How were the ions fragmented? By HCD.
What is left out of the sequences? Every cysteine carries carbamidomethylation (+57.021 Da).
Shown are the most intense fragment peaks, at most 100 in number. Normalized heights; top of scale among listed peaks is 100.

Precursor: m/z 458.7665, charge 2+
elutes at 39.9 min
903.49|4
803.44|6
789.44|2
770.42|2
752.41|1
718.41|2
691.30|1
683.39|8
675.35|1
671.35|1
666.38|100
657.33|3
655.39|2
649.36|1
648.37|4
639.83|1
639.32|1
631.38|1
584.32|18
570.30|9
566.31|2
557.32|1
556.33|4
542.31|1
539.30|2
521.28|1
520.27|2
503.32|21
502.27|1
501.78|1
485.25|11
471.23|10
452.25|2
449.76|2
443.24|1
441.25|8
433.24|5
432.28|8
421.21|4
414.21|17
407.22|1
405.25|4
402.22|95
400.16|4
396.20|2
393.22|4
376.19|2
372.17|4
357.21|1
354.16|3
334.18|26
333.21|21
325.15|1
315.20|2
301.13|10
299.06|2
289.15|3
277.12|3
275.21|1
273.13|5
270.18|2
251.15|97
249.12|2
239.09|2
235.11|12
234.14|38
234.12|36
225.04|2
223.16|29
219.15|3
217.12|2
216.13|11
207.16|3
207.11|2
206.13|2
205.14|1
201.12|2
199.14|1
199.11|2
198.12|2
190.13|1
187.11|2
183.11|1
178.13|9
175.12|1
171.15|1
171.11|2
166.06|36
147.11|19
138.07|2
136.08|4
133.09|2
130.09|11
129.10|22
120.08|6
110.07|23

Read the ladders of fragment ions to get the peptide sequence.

The 2+ precursor at m/z 458.7665 corresponds to a neutral mass of 915.518 Da.

The y ladder begins at 19.018 (water plus a proton) and is read from the C-terminus:
y1 147.11: +128.09 = K
y2 234.14: +87.03 = S
y3 333.21: +99.07 = V
y4 432.28: +99.07 = V
y5 503.32: +71.04 = A
y6 666.38: +163.06 = Y
y7 803.44: +137.06 = H
Last y ion to whole peptide (MH+): 113.09 = L/I

Reading the b ions from the N-terminus, with a proton (1.007) as the start:
b2 251.15: +250.14 = a gap consistent with H + L/I
b3 414.21: +163.06 = Y
b4 485.25: +71.04 = A
b5 584.32: +99.07 = V
b6 683.39: +99.07 = V
b7 770.42: +87.03 = S
Gap from the last b ion to MH+ - H2O: 128.10 = K

The matched peptide reads LHYAVVSK and has a calculated mass of 915.518 Da. Note that the steps do not separate L from I.

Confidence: 99%
Labelled peaks: {"147.11": "y1 +K", "234.14": "y2 +S", "333.21": "y3 +V", "432.28": "y4 +V", "503.32": "y5 +A", "666.38": "y6 +Y", "803.44": "y7 +H", "402.22": "y7(2+)", "251.15": "b2 +LH", "414.21": "b3 +Y", "485.25": "b4 +A", "584.32": "b5 +V", "683.39": "b6 +V", "770.42": "b7 +S", "129.10": "y1-H2O", "130.09": "y1-NH3", "216.13": "y2-H2O", "217.12": "y2-NH3", "315.20": "y3-H2O", "648.37": "y6-H2O", "393.22": "y7-H2O(2+)", "396.20": "b3-H2O", "234.12": "b4-H2O(2+)", "566.31": "b5-H2O", "752.41": "b7-H2O", "223.16": "a2", "556.33": "a5", "655.39": "a6", "449.76": "precursor-H2O(2+)", "171.11": "internal AV", "171.15": "internal VV-CO", "187.11": "internal VS", "199.14": "internal VV", "207.11": "internal YA-CO", "235.11": "internal YA", "270.18": "internal AVV", "273.13": "internal HY-CO", "301.13": "internal HY", "334.18": "internal YAV", "357.21": "internal AVVS", "372.17": "internal HYA", "471.23": "internal HYAV", "110.07": "H immonium", "136.08": "Y immonium"}